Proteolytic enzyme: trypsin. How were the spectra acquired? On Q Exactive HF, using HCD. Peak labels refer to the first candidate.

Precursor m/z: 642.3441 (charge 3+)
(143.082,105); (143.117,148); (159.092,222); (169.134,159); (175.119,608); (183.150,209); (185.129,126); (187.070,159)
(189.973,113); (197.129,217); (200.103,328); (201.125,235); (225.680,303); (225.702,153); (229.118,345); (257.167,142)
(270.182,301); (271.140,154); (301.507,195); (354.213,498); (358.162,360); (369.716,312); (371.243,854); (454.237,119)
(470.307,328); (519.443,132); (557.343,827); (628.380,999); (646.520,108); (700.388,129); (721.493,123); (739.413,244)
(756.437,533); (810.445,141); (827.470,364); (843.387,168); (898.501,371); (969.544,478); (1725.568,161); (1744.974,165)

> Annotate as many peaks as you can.
- 175.119: y1
- 371.243: y3
- 470.307: y4
- 557.343: y5
- 628.380: y6
- 756.437: y7
- 827.470: y8
- 898.501: y9
- 969.544: y10
- 229.118: b2
- 358.162: b3
- 843.387: b7
- 354.213: y3-NH3
- 739.413: y7-NH3
- 369.716: y7-H2O^2
- 810.445: y8-NH3
- 201.125: a2
- 143.082: internal AA
- 169.134: internal VP-CO
- 185.129: internal LA
- 187.070: internal GE
- 197.129: internal VP
- 200.103: internal AQ
- 271.140: internal AAQ
- 159.092: imm W

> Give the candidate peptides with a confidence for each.
LDELGEWLAAAQASVPVR (0.99)

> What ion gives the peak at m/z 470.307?
m/z 470.307 is y4: the last 4 residues (VPVR), charge 1+.

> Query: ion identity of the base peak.
What appears at m/z 628.380 is y6, namely the last 6 residues (ASVPVR), charge 1+.

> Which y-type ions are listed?
y1, y3, y4, y5, y6, y7, y8, y9 and y10.

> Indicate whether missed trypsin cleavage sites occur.
Zero missed sites.